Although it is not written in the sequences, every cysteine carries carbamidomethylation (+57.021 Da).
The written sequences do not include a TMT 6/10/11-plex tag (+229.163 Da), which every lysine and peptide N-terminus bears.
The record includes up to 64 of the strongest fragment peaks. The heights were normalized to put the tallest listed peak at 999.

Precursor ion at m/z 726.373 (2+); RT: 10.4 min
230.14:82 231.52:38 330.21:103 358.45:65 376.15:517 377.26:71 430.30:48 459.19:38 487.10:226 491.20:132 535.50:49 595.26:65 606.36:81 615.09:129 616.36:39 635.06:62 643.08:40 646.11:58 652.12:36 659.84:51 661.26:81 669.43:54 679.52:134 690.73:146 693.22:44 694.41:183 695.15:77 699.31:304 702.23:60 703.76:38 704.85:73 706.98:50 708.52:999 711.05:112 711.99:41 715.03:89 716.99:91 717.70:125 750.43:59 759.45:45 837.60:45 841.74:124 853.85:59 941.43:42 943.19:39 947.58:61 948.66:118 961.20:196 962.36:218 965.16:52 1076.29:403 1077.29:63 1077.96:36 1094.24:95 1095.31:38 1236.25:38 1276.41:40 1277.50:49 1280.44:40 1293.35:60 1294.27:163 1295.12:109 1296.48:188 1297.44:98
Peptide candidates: {"GAEQSGSDDK": "99%"}
Mods: only the fixed ones
Molecular formula: C53[13C]8H100N14[15N]2O24
Share of listed intensity explained: 32%
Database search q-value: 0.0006
Protein: Acyl-CoA-binding domain-containing protein 5 (Acbd5, Q5XG73)
Organism: Mus musculus
Observed mass: 1450.731 Da
Fragment annotation:
376.15,y1
491.20,y2
606.36,y3
693.22,y4
1094.24,y8
487.10,b3
615.09,b4
702.23,b5
961.20,b8
1076.29,b9
943.19,b8-H2O
330.21,a2
459.19,a3
716.99,prec-H2O++
377.26,y1 13C
1095.31,y8 13C

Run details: Species listed for the study: Homo sapiens and Mus musculus. The sample: material: hippocampus; tmt channels: Ubqln2 knockout and wild type littermates mixed; method: TMT10-plex SPS-MS3, Orbitrap Fusion; fraction: 5. The sample was digested using trypsin. The experiment used CID for fragmentation. Fragment m/z values are accurate only to about 0.5.